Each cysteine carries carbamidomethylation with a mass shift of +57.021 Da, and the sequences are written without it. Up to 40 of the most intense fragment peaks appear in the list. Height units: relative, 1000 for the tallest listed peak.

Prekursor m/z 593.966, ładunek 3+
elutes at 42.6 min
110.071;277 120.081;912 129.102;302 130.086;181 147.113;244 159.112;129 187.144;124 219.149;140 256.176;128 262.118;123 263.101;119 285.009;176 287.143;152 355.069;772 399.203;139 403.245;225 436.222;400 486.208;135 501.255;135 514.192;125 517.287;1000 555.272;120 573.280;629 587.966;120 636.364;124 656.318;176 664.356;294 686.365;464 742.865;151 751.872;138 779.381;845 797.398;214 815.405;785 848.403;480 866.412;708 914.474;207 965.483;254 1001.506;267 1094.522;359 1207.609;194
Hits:
1. RVFNFDSVELHGTMK 0.99
Modifications: none
Molecular formula: C79H122N22O23S
Calculated monoisotopic mass: 1778.8774 Da
Backbone bonds with an ion: 12 of 14
Species: Homo sapiens
Neutral mass: 1778.876 Da
Stretches of unproven order: R1-V2, G12-T13
Annotated peaks:
110.071;277 [immonium H] 120.081;912 [b2-NH3++] 129.102;302 [y1-H2O] 130.086;181 [y1-NH3] 147.113;244 [y1] 159.112;129 [unknown] 187.144;124 [unknown] 219.149;140 [unknown] 256.176;128 [b2] 262.118;123 [internal FN] 263.101;119 [internal FD] 285.009;176 [unknown] 287.143;152 [y5++] 355.069;772 [unknown] 399.203;139 [y7-H2O++] 403.245;225 [b3] 436.222;400 [y4] 486.208;135 [unknown] 501.255;135 [y9++] 514.192;125 [unknown] 517.287;1000 [b4] 555.272;120 [y5-H2O] 573.280;629 [y5] 587.966;120 [prec-H2O+++] 636.364;124 [a5] 656.318;176 [unknown] 664.356;294 [b5] 686.365;464 [y6] 742.865;151 [b13-H2O++] 751.872;138 [b13++] 779.381;845 [b6] 797.398;214 [y7-H2O] 815.405;785 [y7] 848.403;480 [b7-H2O] 866.412;708 [b7] 914.474;207 [y8] 965.483;254 [b8] 1001.506;267 [y9] 1094.522;359 [b9] 1207.609;194 [b10]

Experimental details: Species: Homo sapiens. The data were collected using HCD fragmentation.